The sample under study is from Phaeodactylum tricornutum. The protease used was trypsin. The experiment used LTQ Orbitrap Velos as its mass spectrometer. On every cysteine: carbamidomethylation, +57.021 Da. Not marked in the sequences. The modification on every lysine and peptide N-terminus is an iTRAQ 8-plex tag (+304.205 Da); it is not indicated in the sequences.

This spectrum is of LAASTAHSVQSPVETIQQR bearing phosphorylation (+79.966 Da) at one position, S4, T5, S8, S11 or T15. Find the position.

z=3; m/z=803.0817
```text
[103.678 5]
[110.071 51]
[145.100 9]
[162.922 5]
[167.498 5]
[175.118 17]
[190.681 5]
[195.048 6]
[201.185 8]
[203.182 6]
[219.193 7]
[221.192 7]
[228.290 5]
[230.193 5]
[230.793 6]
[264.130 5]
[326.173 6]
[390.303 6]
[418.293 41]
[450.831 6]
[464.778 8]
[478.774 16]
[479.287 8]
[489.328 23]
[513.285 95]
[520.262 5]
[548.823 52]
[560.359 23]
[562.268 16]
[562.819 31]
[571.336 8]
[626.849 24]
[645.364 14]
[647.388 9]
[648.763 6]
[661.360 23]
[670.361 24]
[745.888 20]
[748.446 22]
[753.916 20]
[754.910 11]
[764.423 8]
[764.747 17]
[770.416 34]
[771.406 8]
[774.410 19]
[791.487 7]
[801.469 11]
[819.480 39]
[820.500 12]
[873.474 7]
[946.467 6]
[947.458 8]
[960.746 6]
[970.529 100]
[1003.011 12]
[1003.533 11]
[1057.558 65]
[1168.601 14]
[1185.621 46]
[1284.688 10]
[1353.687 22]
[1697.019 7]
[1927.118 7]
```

Modified at S8: LAASTAHS[Phospho]VQSPVETIQQR. There is a fit between b7 2+ at 478.774, b5 at 748.446 and b6 at 819.480 and S8, and none between b7 2+ at 478.774, b5 at 748.446 and b6 at 819.480 and T5. Ion evidence (b8 2+ at 562.268, y9 at 1057.558 and y10 at 1185.621) fits S8, not S11. Modification at S8 explains b7 2+ at 478.774, b5 at 748.446 and b6 at 819.480; modification at S4 does not.

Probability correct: 0.99
Matched peaks: 110.071 immonium H, 175.118 y1, 390.303 a1, 418.293 b1, 478.774 b7 2+, 489.328 b2, 513.285 b8-H3PO4 2+, 560.359 b3, 562.268 b8 2+, 562.819 b9-H3PO4 2+, 626.849 b10-H3PO4 2+, 645.364 y5, 647.388 b4, 670.361 b11-H3PO4 2+, 745.888 y13-H3PO4 2+, 748.446 b5, 770.416 precursor-H3PO4 3+, 774.410 y6, 791.487 a6, 801.469 b6-H2O, 819.480 b6, 873.474 y7, 946.467 y18-H3PO4 2+, 970.529 y8, 1057.558 y9, 1168.601 y10-NH3, 1185.621 y10, 1284.688 y11, 1353.687 y12-H3PO4